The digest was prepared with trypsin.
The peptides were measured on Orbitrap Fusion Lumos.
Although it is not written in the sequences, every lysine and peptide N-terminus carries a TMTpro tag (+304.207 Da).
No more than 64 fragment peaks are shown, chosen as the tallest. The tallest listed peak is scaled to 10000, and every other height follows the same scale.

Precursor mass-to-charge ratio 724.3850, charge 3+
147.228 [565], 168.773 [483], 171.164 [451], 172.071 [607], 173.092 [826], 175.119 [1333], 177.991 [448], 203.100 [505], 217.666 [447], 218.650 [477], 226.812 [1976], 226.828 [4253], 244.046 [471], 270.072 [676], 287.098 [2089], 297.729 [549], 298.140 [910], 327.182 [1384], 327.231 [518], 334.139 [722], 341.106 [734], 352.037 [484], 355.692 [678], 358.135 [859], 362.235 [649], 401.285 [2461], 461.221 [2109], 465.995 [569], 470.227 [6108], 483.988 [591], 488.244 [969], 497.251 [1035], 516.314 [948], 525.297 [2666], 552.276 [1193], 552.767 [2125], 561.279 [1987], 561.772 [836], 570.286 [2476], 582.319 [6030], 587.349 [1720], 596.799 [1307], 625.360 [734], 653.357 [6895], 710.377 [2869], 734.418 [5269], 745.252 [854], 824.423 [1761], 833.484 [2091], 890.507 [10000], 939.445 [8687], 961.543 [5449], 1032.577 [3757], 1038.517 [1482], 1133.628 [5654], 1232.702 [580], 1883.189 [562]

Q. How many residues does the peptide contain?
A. Residues: 19.

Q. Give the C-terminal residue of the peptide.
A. That is arginine (R).

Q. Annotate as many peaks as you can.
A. 175.12 [y1], 401.29 [y3], 516.31 [y4], 587.35 [y5], 734.42 [y6], 833.48 [y7], 890.51 [y8], 961.54 [y9], 1032.58 [y10], 1133.63 [y11], 1232.70 [y12], 362.24 [b1], 525.30 [b2], 582.32 [b3], 653.36 [b4], 710.38 [b5], 824.42 [b6], 939.45 [b7], 1038.52 [b8], 625.36 [a4], 172.07 [internal GN], 173.09 [internal TA], 287.10 [internal GND], 334.14 [internal FAD], 358.14 [internal AGND]

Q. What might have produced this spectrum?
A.
  GYGAGNDVTAAGVFADLLR (prob. 99%)

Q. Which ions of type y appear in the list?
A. y1, y3, y4, y5, y6, y7, y8, y9, y10, y11 and y12.

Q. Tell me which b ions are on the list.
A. b1, b2, b3, b4, b5, b6, b7 and b8.

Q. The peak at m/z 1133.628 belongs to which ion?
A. The ion observed at m/z 1133.628 is y11. It represents the last 11 residues (TAAGVFADLLR), charge 1+.